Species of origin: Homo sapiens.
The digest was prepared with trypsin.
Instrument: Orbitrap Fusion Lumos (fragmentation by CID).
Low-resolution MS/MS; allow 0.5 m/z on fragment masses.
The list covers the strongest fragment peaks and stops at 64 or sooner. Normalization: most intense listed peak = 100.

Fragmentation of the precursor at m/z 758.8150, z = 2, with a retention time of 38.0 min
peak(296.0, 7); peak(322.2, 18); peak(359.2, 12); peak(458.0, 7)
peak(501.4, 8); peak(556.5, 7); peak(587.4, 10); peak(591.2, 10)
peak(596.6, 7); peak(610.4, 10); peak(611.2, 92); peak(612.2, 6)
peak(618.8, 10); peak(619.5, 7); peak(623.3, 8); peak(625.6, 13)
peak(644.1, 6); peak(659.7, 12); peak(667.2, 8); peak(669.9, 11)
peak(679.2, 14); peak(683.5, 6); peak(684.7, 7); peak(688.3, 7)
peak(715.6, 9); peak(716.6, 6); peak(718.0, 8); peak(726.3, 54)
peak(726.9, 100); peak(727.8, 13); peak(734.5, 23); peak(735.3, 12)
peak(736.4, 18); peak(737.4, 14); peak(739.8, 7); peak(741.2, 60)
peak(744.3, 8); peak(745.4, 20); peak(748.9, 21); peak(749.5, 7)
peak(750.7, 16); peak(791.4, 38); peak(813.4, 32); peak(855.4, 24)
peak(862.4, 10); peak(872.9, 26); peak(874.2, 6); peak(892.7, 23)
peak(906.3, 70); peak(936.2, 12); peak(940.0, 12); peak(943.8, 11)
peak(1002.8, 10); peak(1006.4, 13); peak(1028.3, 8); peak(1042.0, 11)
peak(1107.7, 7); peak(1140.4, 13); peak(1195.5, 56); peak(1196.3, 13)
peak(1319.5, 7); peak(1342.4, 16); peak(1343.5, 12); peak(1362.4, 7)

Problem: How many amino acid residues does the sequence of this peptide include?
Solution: Peptide length = 10 residues.

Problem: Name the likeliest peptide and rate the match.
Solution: [+229.1629]-EMEGDDC[+57.0215]EFR
ID confidence: very high

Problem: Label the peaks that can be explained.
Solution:
| m/z | ion |
|---|---|
| 322.2 | y2 |
| 611.2 | y4 |
| 726.3 | y5 |
| 359.2 | b1 |
| 619.5 | b3 |
| 791.4 | b5 |
| 906.3 | b6 |
| 1195.5 | b8 |
| 1342.4 | b9 |
| 1140.4 | y9-H2O |
| 591.2 | a3 |
| 612.2 | y4 iso1 |
| 1196.3 | b8 iso1 |
| 1343.5 | b9 iso1 |

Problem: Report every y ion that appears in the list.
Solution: y2, y4 and y5.

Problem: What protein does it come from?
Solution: Up-regulator of cell proliferation (URGCP, Q8TCY9), residues 43 to 52.